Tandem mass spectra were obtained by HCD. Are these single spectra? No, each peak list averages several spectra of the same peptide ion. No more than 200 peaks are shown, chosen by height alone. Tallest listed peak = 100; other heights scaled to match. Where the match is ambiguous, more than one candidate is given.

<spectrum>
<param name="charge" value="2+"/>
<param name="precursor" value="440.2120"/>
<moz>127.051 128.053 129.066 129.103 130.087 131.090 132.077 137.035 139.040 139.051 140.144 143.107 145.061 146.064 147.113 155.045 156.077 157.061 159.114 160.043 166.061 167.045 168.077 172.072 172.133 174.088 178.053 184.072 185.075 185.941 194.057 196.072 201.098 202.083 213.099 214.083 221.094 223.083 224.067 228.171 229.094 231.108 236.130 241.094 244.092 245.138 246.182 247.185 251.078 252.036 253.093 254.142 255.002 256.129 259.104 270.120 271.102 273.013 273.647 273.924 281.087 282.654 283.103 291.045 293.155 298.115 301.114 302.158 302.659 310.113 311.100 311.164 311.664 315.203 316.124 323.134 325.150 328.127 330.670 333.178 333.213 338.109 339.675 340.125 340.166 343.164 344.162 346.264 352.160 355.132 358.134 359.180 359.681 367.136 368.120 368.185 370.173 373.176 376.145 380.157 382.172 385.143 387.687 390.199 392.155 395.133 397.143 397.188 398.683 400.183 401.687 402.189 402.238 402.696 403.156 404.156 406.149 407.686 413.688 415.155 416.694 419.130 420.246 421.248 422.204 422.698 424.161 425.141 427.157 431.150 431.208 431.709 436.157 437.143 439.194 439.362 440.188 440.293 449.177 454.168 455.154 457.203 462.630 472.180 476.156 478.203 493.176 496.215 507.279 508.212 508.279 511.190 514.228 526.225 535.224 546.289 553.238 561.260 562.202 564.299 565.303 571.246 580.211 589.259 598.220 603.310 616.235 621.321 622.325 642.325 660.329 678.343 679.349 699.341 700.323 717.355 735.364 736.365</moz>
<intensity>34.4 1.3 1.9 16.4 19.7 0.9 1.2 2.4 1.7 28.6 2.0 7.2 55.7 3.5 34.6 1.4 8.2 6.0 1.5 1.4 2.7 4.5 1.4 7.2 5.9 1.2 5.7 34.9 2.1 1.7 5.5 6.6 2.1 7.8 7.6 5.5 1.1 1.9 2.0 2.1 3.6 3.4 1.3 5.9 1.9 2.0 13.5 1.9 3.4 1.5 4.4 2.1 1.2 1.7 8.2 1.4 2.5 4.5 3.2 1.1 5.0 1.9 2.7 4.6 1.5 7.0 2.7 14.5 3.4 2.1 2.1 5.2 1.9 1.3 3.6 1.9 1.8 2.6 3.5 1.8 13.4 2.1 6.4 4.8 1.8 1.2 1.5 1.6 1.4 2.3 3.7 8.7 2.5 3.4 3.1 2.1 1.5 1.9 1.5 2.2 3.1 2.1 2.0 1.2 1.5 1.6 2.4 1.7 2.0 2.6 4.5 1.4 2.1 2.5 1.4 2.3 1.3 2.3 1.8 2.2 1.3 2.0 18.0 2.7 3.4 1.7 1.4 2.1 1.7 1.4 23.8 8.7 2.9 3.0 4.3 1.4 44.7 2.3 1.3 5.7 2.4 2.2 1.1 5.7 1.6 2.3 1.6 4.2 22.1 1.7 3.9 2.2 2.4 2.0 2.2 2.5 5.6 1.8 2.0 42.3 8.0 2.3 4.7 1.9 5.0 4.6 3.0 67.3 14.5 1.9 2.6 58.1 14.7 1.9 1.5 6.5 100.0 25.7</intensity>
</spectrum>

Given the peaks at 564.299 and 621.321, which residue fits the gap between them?
The gap amounts to 57.022; the matching residue is glycine (G) at residue mass 57.021.

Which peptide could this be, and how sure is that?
{"GSGGGGSSSVK": "99%"}

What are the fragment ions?
127.051 [b2-18], 128.053 [b2-18 13C], 129.103 [y1-18], 130.087 [y1-17], 131.090 [y1-17 13C], 145.061 [b2], 146.064 [b2 13C], 147.113 [y1], 172.072 [int(GGG)], 174.088 [a3], 184.072 [b3-18], 185.075 [b3-18 13C], 202.083 [b3], 228.171 [y2-18], 229.094 [int(GGGG)], 231.108 [a4], 241.094 [b4-18], 245.138 [y5-18(2+)], 246.182 [y2], 247.185 [y2 13C], 254.142 [y5(2+)], 259.104 [b4], 273.647 [y6-18(2+)], 282.654 [y6(2+)], 298.115 [b5-18], 302.158 [y7-18(2+)], 302.659 [y7-18(2+) 13C], 311.164 [y7(2+)], 311.664 [y7(2+) 13C], 315.203 [y3-18], 316.124 [b5], 330.670 [y8-18(2+)], 333.213 [y3], 339.675 [y8(2+)], 355.132 [b6-18], 359.180 [y9-18(2+)], 359.681 [y9-18(2+) 13C], 368.185 [y9(2+)], 402.238 [y4-18], 402.696 [y10-18(2+)], 420.246 [y4], 421.248 [y4 13C], 431.208 [prec-18(2+)], 431.709 [prec-18(2+) 13C], 507.279 [y5], 508.279 [y5 13C], 546.289 [y6-18], 564.299 [y6], 565.303 [y6 13C], 603.310 [y7-18], 616.235 [b9-18], 621.321 [y7], 622.325 [y7 13C], 660.329 [y8-18], 678.343 [y8], 679.349 [y8 13C], 717.355 [y9-18], 735.364 [y9], 736.365 [y9 13C]

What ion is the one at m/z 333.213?
What appears at m/z 333.213 is y3, namely the last 3 residues (SVK), charge 1+.